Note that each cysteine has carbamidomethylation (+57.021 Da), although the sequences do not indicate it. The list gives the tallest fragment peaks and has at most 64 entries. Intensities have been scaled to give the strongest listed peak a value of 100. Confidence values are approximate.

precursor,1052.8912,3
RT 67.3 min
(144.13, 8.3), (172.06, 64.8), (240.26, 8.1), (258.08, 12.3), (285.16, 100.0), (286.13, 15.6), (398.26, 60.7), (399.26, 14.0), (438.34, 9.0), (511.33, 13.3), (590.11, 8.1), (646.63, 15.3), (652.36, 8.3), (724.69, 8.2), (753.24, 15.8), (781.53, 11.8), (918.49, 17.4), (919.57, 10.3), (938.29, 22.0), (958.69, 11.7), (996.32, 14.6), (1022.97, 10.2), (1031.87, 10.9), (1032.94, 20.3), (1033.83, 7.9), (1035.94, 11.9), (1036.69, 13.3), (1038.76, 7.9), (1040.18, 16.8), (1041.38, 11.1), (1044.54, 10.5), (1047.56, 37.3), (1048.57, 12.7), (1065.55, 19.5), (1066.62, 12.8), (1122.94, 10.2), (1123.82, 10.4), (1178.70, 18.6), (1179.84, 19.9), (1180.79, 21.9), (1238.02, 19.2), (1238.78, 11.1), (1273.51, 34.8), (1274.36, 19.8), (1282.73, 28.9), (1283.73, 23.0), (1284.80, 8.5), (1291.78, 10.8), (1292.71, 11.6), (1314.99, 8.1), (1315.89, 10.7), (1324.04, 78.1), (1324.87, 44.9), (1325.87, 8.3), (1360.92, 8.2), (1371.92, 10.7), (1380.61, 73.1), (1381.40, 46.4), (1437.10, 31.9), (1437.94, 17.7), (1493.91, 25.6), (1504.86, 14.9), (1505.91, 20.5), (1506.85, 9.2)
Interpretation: [+43.0058]-QLLLTADDRVNPCIGGVILFHETLYQK - fairly high
Chemical formula: C141H226N38O42S; Theoretical neutral mass: 3155.6438 Da; Matched intensity: 61%; Neutral mass: 3155.652 Da
Fragment annotation: 285.16 b2 | 1324.04 y23++ | 1380.61 y24++ | 172.06 b1 | 398.26 b3 | 1273.51 y22++ | 1437.10 y25++ | 1282.73 b11 | 1283.73 b11 isotope | 938.29 y16++ | 1505.91 b26++ | 1179.84 b21-H2O++ or y20++ | 1065.55 y8 | 1238.02 y21++ | 1178.70 y9 | 918.49 y7 | 753.24 y13++ | 646.63 y10++ | 1504.86 y13 | 399.26 b3 isotope | 511.33 b4 | 1066.62 y8 isotope | 1291.78 y10 | 1044.54 y18++ | 919.57 y7 isotope | 1122.94 y19++ | 438.34 y3 | 144.13 a1 | 652.36 y5 | 724.69 y12++ | 590.11 y9++

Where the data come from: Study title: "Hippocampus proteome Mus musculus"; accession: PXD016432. Sample organism: Mus musculus. Proteolytic enzyme: trypsin. For these measurements the instrument was Orbitrap Fusion ETD and fragmentation was done by HCD. MS2 resolution: low (0.5 m/z tolerance).